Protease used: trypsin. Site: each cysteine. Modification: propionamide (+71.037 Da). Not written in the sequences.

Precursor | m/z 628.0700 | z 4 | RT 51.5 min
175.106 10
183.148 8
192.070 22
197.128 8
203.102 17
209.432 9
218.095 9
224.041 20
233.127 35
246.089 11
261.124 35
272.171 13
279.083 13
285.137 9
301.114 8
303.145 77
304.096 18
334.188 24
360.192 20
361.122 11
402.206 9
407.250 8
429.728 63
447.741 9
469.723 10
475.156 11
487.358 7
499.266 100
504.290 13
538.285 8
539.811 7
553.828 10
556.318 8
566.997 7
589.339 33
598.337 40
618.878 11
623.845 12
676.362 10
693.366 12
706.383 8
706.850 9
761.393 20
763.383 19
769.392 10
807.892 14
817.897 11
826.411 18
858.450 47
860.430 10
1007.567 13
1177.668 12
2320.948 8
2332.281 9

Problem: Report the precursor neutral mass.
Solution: 2508.251 Da, where the mass equals 4 times (m/z − 1.00728).

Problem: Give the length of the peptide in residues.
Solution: Peptide length = 22 residues.

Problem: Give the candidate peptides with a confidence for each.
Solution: TTQANKHIIVACEGNPYVPVHF
Confidence: 0.99

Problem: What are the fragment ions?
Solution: a2 (175.106) | int(VP) (197.128) | b2 (203.102) | int(AC-CO) (218.095) | int(PY-CO) (233.127) | int(AC) (246.089) | int(PY) (261.124) | y2-H2O (285.137) | int(EGN) (301.114) | y2 (303.145) | int(CE) (304.096) | int(PVH) (334.188) | int(PYV) (360.192) | y7(2+) (429.728) | b8(2+) (447.741) | y4 (499.266) | b9(2+) (504.290) | b10(2+) (553.828) | b11(2+) (589.339) | y5 (598.337) | b12(2+) (676.362) | y6 (761.393) | b7-H2O (763.383) | b14(2+) (769.392) | b15-NH3(2+) (817.897) | b15(2+) (826.411) | y7 (858.450) | b9 (1007.567) | b11 (1177.668)